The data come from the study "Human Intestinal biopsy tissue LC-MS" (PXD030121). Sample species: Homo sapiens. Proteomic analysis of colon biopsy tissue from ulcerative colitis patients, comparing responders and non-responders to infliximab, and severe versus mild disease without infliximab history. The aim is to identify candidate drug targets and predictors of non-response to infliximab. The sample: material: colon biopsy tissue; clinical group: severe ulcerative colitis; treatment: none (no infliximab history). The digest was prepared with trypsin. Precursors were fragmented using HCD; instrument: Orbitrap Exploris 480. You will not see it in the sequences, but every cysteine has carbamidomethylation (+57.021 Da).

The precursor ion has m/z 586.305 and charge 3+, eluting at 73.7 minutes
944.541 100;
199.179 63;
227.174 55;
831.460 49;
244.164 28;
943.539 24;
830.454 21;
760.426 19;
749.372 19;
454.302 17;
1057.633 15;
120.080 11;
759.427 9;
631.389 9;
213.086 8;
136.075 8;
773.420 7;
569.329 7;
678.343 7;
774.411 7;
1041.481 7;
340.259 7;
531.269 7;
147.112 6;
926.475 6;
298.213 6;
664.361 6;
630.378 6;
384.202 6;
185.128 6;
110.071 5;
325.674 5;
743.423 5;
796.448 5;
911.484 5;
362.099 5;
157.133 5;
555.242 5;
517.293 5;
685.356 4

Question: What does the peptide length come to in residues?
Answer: 15 residues.

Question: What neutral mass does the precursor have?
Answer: 1755.893 Da, i.e. (m/z − 1.00728) × 3.

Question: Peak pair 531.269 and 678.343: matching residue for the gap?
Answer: Between the peaks lies a gap of 147.074, matching phenylalanine (F), for which the residue mass is 147.068.

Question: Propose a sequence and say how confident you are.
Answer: FVHFFAPDNLDPIPK (near certain, 99%)

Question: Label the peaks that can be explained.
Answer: 244.164 y2; 749.372 b6; 454.302 y4; 120.080 imm F; 569.329 y5; 678.343 b5; 531.269 b4; 147.112 y1; 384.202 b3; 110.071 imm H; 796.448 y7; 911.484 y8; 555.242 internal-PDNLD

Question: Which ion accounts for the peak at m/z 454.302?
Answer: The annotation at m/z 454.302 is y4, which stands for the last 4 residues (PIPK), charge 1+.

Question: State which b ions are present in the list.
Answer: b3, b4, b5 and b6.